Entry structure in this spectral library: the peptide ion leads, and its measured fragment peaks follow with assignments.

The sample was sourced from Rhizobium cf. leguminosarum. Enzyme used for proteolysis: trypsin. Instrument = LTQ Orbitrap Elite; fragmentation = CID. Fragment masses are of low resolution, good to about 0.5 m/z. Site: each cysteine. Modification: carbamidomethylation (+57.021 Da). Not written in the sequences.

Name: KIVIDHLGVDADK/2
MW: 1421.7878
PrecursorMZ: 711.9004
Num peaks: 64
333.07 290 y3
341.06 251 b3
448.01 221 y4
454.17 340 b4
455.18 188
466.11 154
542.05 151
569.24 321 b5
570.25 221
591.12 677 y11²⁺
591.61 660
604.11 527 y6
605.27 179 y6 13C
633.76 333
634.27 149
638.76 412
639.19 340
639.76 139
640.76 337
641.25 896
641.70 133
641.96 145
647.69 492
648.19 917 y12²⁺
675.91 294
676.14 280
694.31 347
694.70 220
695.15 413
700.04 133
700.29 142 y7-NH3
702.77 887 prec-H2O²⁺
703.25 999
703.70 337
797.84 304
798.20 407
819.35 382 b7
820.58 243
824.57 198
833.18 156
833.75 170
854.29 864 y8
855.29 319 y8 13C
867.77 145
876.70 327
877.29 353
950.25 548
950.74 410
951.30 322
969.29 660 y9
970.34 308 y9 13C
975.45 190 b9
976.51 202
1082.36 451 y10
1083.32 491
1090.51 348 b10
1091.52 236 b10 13C
1161.45 130 b11
1181.52 492 y11
1182.55 362 y11 13C
1183.48 189
1276.50 236 b12
1277.55 232
1294.57 197 y12
How sure: very high, 99%

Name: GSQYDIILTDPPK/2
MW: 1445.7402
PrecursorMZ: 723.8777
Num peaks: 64
243.91 135 y2
340.99 999 y3
371.93 127
372.94 120
411.97 174
429.07 143
448.14 147
455.99 289 y4
505.02 167
524.99 204
540.03 116
542.05 338
543.09 116
551.00 115 b5
557.10 516 y5
563.08 247
608.26 139
618.57 111
642.66 232
643.00 150
646.14 147 b6-H2O
651.60 209
653.10 122
657.47 111
659.59 179
664.15 749 b6
665.04 256 b6 13C
670.19 673 y6
671.04 191 y6 13C
703.36 141
706.05 358
706.94 154
711.20 140
711.85 175
714.17 425
714.73 866 prec-H2O²⁺
777.26 618 b7
778.17 127 b7 13C
783.28 791 y7
785.54 111
871.34 118
872.29 122 b8-H2O
888.27 213
890.27 403 b8
891.27 150 b8 13C
896.28 240 y8
899.17 129
905.35 820
906.40 153
961.41 137
973.37 177 b9-H2O
991.29 295 b9
992.29 158 b9 13C
1011.45 465 y9
1012.47 188 y9 13C
1018.36 536
1019.41 215
1056.22 117
1088.29 337
1089.34 183
1106.31 918 b10
1107.37 332 b10 13C
1147.22 121
1174.46 399 y10
How sure: very high, 99%